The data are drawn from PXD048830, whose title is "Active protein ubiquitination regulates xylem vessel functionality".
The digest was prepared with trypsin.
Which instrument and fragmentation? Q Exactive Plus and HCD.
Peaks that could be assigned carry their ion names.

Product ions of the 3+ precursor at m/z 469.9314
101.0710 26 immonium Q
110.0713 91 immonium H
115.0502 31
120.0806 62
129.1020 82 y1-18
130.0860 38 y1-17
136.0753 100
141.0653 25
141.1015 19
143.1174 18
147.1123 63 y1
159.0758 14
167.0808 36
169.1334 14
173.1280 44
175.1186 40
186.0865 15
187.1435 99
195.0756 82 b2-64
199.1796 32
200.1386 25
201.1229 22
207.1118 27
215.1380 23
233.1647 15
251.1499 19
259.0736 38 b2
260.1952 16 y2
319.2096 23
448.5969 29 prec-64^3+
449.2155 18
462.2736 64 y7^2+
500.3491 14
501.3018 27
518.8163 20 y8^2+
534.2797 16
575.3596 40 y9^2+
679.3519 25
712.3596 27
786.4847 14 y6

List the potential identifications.
[Gln->pyro-Glu]-QM[Oxidation]LIHQGK[GG]VLK (0.99)

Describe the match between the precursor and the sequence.
m/z (calc) = 469.9307; error = +1.4 ppm.

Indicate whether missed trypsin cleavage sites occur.
None.

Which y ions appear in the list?
y1, y2, y6, y7, y8 and y9.

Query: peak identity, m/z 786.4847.
Ion: y6. m/z: 786.4847. Corresponds to the last 6 residues (QGKVLK), charge 1+.